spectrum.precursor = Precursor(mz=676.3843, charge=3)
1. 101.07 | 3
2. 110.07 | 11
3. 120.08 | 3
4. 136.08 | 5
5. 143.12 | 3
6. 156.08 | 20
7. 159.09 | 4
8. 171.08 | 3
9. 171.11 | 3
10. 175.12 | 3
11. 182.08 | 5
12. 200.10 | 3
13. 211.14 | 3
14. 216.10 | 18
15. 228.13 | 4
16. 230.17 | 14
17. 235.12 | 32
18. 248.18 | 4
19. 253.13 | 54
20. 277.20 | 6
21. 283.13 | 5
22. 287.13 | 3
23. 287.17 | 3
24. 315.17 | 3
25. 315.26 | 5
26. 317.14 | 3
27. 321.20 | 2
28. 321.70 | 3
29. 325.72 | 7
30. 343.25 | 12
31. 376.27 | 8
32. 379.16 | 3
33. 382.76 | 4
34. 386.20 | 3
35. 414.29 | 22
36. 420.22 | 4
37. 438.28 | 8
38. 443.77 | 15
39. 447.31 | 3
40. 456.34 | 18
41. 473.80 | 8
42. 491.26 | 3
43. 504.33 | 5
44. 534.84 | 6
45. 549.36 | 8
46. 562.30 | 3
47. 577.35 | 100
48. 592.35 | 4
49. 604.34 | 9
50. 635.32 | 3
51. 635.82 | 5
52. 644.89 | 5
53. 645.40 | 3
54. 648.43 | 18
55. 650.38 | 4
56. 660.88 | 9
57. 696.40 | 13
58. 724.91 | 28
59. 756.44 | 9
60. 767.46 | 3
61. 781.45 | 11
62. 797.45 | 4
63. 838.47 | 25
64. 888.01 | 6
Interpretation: [+229.1629]-SK[+229.1629]PDGYTIAGINVPH, near certain
PTMs: a TMT 6/10/11-plex tag on the N-terminus and a TMT 6/10/11-plex tag on K2
Error: +2.8 ppm
Protein match: Tripartite tricarboxylate transporter substrate binding protein (DQK91_02530, A0A6P1ZLY3)
Residues: 82-96
Protein's organism: Oceanidesulfovibrio marinus
Specificity: one end was not made by the enzyme
Order not fixed by the main ion series: S1-D4, G5-T7
Interpreted peaks: 110.07 -> immonium H; 136.08 -> immonium Y; 156.08 -> y1; 230.17 -> tag ion; 235.12 -> y2-H2O; 253.13 -> y2; 443.77 -> b4++; 562.30 -> y5-NH3; 604.34 -> b7++; 660.88 -> b8++; 696.40 -> b9++; 724.91 -> b10++; 781.45 -> b11++; 838.47 -> b12++; 888.01 -> b13++

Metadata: The sample derives from Oceanidesulfovibrio marinus. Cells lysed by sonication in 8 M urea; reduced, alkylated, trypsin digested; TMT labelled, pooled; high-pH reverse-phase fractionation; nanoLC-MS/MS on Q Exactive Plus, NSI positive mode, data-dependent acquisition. The sample: run type: fraction series; strain: CS1; material: cells. The proteins underwent trypsin digestion. Note that the data were acquired on Q Exactive Plus with HCD fragmentation.